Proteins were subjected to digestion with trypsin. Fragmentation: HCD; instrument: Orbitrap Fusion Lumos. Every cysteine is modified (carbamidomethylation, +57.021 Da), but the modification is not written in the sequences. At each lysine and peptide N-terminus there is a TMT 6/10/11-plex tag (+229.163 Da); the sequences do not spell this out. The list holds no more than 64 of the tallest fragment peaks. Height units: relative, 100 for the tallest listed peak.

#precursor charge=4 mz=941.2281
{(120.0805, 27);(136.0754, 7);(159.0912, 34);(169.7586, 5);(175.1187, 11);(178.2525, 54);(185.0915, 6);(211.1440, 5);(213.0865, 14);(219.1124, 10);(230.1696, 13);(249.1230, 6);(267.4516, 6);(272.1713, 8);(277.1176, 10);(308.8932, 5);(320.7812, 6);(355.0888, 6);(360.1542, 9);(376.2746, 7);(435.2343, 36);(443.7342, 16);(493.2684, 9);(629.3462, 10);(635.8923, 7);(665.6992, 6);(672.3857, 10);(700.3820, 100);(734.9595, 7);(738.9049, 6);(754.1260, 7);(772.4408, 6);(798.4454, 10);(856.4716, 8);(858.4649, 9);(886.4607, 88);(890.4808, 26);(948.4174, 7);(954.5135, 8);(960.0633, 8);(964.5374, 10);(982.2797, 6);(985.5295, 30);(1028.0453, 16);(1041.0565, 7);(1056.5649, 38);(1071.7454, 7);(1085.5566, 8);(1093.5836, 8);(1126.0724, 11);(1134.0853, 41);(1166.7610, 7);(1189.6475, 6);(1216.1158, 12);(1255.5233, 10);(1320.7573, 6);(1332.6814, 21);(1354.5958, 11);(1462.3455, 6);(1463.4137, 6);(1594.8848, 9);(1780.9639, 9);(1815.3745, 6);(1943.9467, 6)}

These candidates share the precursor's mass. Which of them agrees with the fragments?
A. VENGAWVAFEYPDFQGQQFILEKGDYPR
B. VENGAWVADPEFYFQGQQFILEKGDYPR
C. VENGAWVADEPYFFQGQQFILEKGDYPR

Option A.

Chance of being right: 99%
Marked peaks:
m/z 700.3820: b5
m/z 886.4607: b6
m/z 1134.0853: y17²⁺
m/z 1056.5649: b8
m/z 435.2343: y3
m/z 159.0912: immonium W
m/z 985.5295: b7
m/z 120.0805: immonium F
m/z 890.4808: y13²⁺
m/z 1332.6814: b10
m/z 1028.0453: y15²⁺
m/z 213.0865: int. PD
m/z 230.1696: tag ion
m/z 175.1187: y1
m/z 277.1176: int. FE
m/z 964.5374: y6
m/z 629.3462: b4
m/z 672.3857: a5
m/z 219.1124: int. AF
m/z 360.1542: int. PDF
m/z 858.4649: a6
m/z 1594.8848: y11
m/z 1085.5566: y16²⁺
m/z 272.1713: y2
m/z 1093.5836: y7
m/z 954.5135: y14²⁺
m/z 136.0754: immonium Y
m/z 249.1230: int. FE-CO
m/z 1189.6475: y8-NH3
m/z 185.0915: int. PD-CO